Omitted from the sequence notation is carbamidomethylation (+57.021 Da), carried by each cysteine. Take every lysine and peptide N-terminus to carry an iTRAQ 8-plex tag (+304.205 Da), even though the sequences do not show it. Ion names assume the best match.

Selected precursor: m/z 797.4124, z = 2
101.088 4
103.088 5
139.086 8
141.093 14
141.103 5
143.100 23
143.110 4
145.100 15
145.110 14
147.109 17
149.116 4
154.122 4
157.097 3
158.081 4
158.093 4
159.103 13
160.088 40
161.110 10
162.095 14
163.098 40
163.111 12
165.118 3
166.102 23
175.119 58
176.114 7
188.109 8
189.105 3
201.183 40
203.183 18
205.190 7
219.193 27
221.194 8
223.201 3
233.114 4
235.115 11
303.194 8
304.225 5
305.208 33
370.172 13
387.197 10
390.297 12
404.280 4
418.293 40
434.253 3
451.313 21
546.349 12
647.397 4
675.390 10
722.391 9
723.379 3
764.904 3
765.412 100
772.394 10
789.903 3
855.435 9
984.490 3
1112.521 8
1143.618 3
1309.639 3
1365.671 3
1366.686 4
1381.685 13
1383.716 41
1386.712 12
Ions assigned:
158.093: y1-NH3
175.119: y1
370.172: y3-NH3
387.197: y3
390.297: a1
418.293: b1
546.349: b2
647.397: a3
675.390: b3
765.412: parent-CH4SO²⁺
772.394: y7
1112.521: y10-CH4SO
1143.618: b8-CH4SO
Sequence: LQEM(ox)GITNPDR
How sure: firm, 99%
Runners-up: none
PTMs: oxidation on M4
Monoisotopic mass: 1592.8135 Da
Error: -2.0 ppm
Intensity explained: 32%
Source protein: D-fructose 1,6-bisphosphatase class 2/sedoheptulose 1,7-bisphosphatase (MAE_30020, B0JKN5)
Protein positions: 267-277
Residues the ladder does not order: G5-N8, P9-D10

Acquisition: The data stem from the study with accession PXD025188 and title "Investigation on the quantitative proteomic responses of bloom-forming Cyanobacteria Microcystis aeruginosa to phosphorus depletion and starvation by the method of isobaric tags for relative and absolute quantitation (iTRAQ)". Derived from Microcystis aeruginosa. Conditions of this sample: strain: FACHB-905; material: cells; medium: BG-11 with varied phosphorus; time: 7 days; mixed conditions: phosphorus 5.4 mg/L (2 replicates), 0.054 mg/L (3 replicates), 0 mg/L (3 replicates); fraction: SCX fraction 10. Enzyme: trypsin. For these measurements the instrument was Q Exactive HF and fragmentation was done by HCD.